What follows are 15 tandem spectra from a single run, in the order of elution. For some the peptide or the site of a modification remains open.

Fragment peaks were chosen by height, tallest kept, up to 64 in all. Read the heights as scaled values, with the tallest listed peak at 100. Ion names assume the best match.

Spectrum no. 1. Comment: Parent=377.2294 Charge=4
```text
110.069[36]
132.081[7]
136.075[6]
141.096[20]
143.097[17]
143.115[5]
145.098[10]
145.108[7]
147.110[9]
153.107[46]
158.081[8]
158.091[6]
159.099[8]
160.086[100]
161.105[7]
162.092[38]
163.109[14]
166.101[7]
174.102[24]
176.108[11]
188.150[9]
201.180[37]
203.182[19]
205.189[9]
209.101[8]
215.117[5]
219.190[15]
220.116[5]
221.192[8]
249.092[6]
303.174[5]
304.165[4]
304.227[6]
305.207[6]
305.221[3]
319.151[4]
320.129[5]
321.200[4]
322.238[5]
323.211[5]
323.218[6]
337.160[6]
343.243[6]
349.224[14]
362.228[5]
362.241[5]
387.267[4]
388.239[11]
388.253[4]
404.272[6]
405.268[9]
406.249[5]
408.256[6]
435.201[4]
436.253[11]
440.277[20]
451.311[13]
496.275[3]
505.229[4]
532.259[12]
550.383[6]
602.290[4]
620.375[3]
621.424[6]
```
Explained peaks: y1 +K[iTRAQ8plex] (451.31), y2 +V (550.38), y3 +A (621.42), b1 +[iTRAQ8plex]-M (436.25), b3 +LA (620.38), a1 (408.26), imm. H (110.07)
Match: [iTRAQ8plex]-MLAQHAVK[iTRAQ8plex]
P(correct): 45%
Neutral mass: 1504.888 Da

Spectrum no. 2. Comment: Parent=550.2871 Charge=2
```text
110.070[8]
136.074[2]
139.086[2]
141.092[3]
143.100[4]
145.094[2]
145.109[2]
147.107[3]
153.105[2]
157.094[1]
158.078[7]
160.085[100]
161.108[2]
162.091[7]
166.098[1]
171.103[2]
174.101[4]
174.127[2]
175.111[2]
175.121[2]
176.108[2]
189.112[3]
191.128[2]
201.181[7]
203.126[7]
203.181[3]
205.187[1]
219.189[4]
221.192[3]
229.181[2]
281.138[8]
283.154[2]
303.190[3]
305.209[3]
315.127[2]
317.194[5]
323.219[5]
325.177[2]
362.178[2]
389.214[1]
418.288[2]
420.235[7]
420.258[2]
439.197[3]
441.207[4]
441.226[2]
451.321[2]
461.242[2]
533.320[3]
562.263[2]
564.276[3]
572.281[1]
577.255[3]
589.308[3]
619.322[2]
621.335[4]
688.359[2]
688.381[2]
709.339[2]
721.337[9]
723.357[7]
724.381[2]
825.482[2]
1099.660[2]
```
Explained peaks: nothing assigned
Match: no reliable match
Neutral mass: 1098.560 Da

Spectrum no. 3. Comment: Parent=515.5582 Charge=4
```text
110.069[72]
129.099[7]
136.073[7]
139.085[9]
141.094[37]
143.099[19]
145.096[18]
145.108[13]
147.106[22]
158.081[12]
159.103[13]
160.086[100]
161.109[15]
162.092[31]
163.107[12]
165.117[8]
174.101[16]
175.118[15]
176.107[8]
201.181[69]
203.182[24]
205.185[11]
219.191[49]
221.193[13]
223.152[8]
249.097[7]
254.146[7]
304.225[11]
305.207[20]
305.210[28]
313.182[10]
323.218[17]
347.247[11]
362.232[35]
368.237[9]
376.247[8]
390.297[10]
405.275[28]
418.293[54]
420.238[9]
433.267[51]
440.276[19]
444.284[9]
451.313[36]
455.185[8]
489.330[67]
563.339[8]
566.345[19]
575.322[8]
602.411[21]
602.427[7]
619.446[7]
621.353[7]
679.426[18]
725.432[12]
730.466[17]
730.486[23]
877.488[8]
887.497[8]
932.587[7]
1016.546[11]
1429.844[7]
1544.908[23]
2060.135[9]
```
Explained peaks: nothing assigned
Match: unassigned
Neutral mass: 2058.204 Da

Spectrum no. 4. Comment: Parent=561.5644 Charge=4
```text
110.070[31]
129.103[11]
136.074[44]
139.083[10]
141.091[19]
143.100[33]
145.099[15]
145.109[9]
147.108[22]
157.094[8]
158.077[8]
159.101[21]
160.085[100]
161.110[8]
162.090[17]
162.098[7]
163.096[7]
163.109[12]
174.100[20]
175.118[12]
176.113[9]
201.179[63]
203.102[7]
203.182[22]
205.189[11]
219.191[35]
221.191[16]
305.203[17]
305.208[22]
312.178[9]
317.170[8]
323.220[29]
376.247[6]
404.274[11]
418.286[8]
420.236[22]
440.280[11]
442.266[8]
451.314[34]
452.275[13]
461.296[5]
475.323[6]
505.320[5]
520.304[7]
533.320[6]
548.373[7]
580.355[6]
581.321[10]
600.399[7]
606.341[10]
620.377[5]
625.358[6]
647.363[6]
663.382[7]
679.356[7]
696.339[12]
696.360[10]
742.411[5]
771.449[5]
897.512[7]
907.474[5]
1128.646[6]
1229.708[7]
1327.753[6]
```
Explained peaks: y1 +K[iTRAQ8plex] (451.31), y2 +E (580.36), b1 +[iTRAQ8plex]-F (452.28), b2 +E (581.32), b3 +D (696.36), b4 +K[iTRAQ8plex] (1128.65), b5 +T (1229.71), y3-H2O (663.38), y5-H2O (897.51), b5-H2O++ (606.34), imm. Y (136.07)
Match: [iTRAQ8plex]-FEDK[iTRAQ8plex]TVAYTEK[iTRAQ8plex]
P(correct): 75%
Neutral mass: 2242.228 Da

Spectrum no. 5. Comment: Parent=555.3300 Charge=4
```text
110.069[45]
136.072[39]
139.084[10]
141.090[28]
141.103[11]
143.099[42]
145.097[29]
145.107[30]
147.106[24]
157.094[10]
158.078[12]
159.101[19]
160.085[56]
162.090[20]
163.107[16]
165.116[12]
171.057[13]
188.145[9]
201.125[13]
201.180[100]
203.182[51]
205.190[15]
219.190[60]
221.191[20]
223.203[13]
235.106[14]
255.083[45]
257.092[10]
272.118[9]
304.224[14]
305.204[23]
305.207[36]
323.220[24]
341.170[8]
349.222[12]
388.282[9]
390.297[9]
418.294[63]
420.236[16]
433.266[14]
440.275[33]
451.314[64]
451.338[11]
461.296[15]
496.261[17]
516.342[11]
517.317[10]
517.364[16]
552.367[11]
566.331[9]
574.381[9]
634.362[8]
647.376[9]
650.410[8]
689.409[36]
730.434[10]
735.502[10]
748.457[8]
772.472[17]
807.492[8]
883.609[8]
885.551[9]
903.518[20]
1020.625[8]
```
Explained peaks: y1 +K[iTRAQ8plex] (451.31), y2 +K[iTRAQ8plex] (883.61), b1 +[iTRAQ8plex]-L (418.29), b2 +V (517.36), b3 +G (574.38), b4 +D (689.41), b6 +VD (903.52), a1 (390.30)
Match: [iTRAQ8plex]-LVGDVDFEGVK[iTRAQ8plex]K[iTRAQ8plex]
P(correct): 85%
Chemical formula: C80[13C]21H168N23[15N]3O28; Precursor mass error: -10.3 ppm; Share of listed intensity explained: 16%; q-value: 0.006; Source protein: Bifunctional methylenetetrahydrofolate dehydrogenase/cyclohydrolase, mitochondrial (Mthfd2, P18155); Neutral mass: 2217.291 Da

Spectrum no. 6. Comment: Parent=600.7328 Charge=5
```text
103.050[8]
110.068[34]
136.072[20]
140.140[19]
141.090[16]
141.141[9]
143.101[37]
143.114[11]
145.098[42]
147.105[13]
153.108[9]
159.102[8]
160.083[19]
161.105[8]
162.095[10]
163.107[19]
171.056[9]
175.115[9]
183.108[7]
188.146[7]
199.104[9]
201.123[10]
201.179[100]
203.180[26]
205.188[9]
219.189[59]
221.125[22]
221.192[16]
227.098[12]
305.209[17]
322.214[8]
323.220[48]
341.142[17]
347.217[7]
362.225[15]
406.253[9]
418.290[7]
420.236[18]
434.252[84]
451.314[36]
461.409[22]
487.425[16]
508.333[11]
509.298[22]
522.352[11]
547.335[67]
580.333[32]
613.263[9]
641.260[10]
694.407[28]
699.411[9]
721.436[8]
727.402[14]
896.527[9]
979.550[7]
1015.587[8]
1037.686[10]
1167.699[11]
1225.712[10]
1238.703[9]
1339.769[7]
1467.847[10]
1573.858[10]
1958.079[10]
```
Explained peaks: nothing assigned
Match: unidentified
Neutral mass: 2998.628 Da

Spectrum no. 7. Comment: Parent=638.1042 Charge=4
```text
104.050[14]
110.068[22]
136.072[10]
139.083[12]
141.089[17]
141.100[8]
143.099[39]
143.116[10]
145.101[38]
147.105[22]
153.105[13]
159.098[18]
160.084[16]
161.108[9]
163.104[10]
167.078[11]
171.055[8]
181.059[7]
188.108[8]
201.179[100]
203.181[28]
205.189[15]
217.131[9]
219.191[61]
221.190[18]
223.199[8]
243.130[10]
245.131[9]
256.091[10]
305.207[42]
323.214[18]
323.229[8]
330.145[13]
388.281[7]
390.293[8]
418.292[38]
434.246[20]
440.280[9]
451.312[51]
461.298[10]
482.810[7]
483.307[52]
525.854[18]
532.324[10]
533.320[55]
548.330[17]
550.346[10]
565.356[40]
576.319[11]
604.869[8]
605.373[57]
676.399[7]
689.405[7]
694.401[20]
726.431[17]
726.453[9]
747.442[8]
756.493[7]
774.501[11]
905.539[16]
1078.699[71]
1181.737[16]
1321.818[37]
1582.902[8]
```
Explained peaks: y1 +K[iTRAQ8plex] (451.31), y2 +N (565.36), y3 +E (694.40), b1 +[iTRAQ8plex]-I (418.29), b2 +D (533.32), b3++ +K[iTRAQ8plex] (483.31), b4 +L (1078.70), b5++ +M (605.37), b7++ +IE (726.43), b8 +M (1582.90), y2-NH3 (548.33), a1 (390.29), imm. M (104.05), intact tag (305.21)
Match: [iTRAQ8plex]-IDK[iTRAQ8plex]LMIEMDGTENK[iTRAQ8plex]
P(correct): 99%
Chemical formula: C89[13C]21H189N26[15N]3O34S2; Precursor mass error: -5.2 ppm; Share of listed intensity explained: 38%; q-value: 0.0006; Neutral mass: 2548.388 Da

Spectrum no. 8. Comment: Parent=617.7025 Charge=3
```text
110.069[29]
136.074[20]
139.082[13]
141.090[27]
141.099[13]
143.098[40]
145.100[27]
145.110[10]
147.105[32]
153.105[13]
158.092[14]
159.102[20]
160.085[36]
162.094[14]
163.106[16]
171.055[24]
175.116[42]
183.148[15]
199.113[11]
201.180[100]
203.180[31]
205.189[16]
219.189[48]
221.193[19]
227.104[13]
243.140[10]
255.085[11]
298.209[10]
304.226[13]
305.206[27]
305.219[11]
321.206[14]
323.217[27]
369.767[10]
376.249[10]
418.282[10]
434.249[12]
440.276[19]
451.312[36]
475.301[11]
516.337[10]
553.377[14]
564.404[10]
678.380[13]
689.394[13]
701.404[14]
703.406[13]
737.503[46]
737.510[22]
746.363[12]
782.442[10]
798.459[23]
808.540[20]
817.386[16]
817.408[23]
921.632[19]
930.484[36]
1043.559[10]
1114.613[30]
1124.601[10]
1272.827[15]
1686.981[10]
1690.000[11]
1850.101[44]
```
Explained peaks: y1 +K[iTRAQ8plex] (451.31), y3 +YS (701.40), y4 +P (798.46), y6 +RC[Carbamidomethyl] (1114.61), b1 +[iTRAQ8plex]-K[iTRAQ8plex] (737.51), imm. Y (136.07)
Match: [iTRAQ8plex]-K[iTRAQ8plex]RC[Carbamidomethyl]PYSK[iTRAQ8plex]
P(correct): 45%
Neutral mass: 1850.086 Da

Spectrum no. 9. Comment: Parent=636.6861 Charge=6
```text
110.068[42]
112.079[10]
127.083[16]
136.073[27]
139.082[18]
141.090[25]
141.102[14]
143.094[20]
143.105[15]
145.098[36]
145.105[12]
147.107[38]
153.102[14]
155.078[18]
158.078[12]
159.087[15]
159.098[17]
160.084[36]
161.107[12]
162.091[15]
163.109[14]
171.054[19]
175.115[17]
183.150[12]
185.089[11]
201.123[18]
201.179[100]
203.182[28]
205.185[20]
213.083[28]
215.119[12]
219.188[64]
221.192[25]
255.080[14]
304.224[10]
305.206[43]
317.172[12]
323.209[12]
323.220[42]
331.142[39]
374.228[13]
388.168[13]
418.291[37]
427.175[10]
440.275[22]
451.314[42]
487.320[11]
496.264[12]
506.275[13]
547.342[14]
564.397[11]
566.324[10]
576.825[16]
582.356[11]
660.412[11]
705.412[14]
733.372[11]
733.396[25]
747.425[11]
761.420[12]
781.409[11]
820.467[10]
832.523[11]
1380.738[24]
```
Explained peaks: y1 +K[iTRAQ8plex] (451.31), y2 +M (582.36), b1 +[iTRAQ8plex]-L (418.29), b2 +E (547.34), b4 +GE (733.40), imm. H (110.07)
Match: [iTRAQ8plex]-LEGEIK[iTRAQ8plex]VPDVDISSPGINVEAPDIHMK[iTRAQ8plex]
P(correct): 55%
Neutral mass: 3814.073 Da

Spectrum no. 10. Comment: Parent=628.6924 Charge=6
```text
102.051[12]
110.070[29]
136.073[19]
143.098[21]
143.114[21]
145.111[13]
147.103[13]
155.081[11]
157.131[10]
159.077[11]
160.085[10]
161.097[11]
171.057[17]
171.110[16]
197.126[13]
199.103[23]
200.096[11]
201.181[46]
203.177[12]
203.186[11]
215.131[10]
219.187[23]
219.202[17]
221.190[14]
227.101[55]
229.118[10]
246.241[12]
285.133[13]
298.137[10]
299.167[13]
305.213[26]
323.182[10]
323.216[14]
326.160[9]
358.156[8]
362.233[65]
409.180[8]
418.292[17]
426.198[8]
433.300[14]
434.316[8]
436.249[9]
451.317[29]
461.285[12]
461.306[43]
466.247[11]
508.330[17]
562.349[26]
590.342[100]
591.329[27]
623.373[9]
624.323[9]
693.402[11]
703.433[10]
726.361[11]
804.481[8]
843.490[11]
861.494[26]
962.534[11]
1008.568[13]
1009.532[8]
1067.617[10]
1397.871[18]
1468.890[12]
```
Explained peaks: y1 +K[iTRAQ8plex] (451.32), y2 +G (508.33), y3 +D (623.37), y8 (1397.87), y9 +A (1468.89), b1 +[iTRAQ8plex]-G (362.23), b2 +V (461.31), b3 +E (590.34), b4 +I (703.43), b5 +T (804.48), b6 +G (861.49), b7 +F (1008.57), b6-H2O (843.49), a2 (433.30), a3 (562.35), internal PEA (298.14), internal PEAQ (426.20), imm. H (110.07), intact tag (305.21)
Match: [iTRAQ8plex]-GVEITGFPEAQALGLQVFHAGTALK[iTRAQ8plex]DGK[iTRAQ8plex]
P(correct): 90%
Chemical formula: C150[13C]21H276N43[15N]3O48; Precursor mass error: -2.1 ppm; Share of listed intensity explained: 42%; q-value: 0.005; Source protein: Trifunctional purine biosynthetic protein adenosine-3 (Gart, Q64737); Neutral mass: 3766.111 Da

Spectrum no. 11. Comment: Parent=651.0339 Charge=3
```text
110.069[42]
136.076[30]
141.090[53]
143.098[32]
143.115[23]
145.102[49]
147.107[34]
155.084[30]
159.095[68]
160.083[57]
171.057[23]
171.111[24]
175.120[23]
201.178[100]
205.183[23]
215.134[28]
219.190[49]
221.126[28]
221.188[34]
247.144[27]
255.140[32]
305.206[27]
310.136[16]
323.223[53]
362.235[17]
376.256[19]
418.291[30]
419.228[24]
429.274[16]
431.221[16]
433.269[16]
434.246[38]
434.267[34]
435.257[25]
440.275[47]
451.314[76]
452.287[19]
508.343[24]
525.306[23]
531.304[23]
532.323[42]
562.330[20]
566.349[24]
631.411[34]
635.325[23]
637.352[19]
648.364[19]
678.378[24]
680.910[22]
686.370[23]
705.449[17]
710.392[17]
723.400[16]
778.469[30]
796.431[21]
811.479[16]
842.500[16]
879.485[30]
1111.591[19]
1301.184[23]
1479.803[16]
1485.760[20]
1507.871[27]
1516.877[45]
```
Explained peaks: nothing assigned
Match: not identified
Neutral mass: 1950.080 Da

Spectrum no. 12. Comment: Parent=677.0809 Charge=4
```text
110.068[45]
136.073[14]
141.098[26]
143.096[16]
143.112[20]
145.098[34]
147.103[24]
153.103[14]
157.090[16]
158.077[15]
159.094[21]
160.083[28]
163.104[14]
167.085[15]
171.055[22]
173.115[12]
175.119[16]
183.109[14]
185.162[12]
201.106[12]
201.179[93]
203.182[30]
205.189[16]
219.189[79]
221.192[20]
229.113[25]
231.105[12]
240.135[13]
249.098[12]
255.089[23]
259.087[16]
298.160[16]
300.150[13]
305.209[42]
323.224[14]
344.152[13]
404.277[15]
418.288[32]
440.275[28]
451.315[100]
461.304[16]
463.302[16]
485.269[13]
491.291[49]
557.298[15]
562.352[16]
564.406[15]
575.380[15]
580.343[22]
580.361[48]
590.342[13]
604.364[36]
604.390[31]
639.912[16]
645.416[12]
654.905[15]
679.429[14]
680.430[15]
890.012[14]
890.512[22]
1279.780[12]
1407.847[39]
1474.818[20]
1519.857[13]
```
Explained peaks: nothing assigned
Match: not identified
Neutral mass: 2704.294 Da

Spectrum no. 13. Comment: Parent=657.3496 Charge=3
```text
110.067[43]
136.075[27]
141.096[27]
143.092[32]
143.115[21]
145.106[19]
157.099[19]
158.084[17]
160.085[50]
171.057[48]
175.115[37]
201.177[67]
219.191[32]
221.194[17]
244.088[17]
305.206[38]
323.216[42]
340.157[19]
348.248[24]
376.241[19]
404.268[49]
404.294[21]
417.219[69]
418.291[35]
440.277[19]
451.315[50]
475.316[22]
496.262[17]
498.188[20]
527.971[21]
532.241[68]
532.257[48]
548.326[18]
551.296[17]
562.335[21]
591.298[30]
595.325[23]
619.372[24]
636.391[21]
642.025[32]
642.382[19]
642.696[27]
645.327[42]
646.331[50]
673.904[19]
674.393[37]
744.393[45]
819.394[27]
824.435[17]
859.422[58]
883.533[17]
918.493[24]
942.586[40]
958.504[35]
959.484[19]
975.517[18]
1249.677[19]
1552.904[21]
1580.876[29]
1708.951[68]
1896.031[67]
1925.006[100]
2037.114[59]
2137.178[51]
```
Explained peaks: nothing assigned
Match: unassigned
Neutral mass: 1969.027 Da

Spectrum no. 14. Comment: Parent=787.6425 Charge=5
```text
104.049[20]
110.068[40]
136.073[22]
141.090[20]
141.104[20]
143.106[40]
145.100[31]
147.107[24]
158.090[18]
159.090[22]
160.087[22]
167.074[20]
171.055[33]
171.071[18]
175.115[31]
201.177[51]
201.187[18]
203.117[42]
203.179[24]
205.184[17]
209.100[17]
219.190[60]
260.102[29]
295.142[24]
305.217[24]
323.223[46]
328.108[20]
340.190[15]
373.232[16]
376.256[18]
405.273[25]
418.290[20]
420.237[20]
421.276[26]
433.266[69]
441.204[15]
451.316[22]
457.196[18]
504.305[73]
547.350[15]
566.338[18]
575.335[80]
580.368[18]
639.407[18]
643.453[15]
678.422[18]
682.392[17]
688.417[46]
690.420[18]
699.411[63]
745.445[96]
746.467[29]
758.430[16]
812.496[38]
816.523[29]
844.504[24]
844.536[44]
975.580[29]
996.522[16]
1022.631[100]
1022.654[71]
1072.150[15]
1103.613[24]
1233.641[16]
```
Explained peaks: y1 +R (175.12), y6 (699.41), y7 +L (812.50), y9 +PL (1022.63), b1 +[iTRAQ8plex]-Q (433.27), b2 +A (504.31), b3 +A (575.34), b4 +L (688.42), b5 +G (745.45), b6 +V (844.50), b8 +MQ (1103.61), y1-NH3 (158.09), y6-NH3 (682.39), a1 (405.27), a3 (547.35), a6 (816.52), internal PLLP (421.28), imm. M (104.05), imm. H (110.07)
Match: [iTRAQ8plex]-QAALGVMQMVEDTLIEHAHTK[iTRAQ8plex]PLLPSQLVR
P(correct): 90%
Chemical formula: C160[13C]14H293N47[15N]2O49S2; Precursor mass error: -0.8 ppm; Share of listed intensity explained: 42%; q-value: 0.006; Source protein: Insulin-degrading enzyme (Ide, Q9JHR7); Neutral mass: 3933.176 Da

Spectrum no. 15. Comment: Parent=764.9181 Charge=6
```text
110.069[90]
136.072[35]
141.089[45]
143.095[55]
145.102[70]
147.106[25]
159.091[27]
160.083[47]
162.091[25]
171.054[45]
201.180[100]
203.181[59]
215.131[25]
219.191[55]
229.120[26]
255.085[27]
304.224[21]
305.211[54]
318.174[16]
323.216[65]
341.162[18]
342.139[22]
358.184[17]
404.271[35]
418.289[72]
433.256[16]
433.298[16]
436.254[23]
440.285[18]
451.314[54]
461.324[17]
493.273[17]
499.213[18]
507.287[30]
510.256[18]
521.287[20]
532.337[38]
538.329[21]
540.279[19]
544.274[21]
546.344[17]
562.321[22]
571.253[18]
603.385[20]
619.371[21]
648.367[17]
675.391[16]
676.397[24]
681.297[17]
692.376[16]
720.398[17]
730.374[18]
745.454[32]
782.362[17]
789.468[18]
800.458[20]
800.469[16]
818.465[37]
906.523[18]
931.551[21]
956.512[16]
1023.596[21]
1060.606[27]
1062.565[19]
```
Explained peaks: b1 +[iTRAQ8plex]-L (418.29), b2 +N (532.34), b3 +A (603.39), b5 +TN (818.47), b6 +I (931.55), b7 +E (1060.61), y2-H2O (229.12), b5-H2O (800.46), imm. H (110.07), intact tag (305.21)
Match: [iTRAQ8plex]-LNATNIELATVQPGQNFHMFTK[iTRAQ8plex]EELEEVIK[iTRAQ8plex]DI
P(correct): 60%
Neutral mass: 4583.465 Da

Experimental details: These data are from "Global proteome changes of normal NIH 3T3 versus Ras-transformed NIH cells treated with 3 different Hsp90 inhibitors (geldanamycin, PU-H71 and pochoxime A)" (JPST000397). Sample origin: Mus musculus. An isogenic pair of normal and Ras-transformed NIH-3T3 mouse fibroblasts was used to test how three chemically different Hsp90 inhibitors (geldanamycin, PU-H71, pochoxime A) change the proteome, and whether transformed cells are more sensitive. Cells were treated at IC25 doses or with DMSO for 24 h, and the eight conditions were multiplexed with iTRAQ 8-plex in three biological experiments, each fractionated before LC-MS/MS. Proteins were cut into peptides with trypsin. Mass spectrometer: TripleTOF 5600.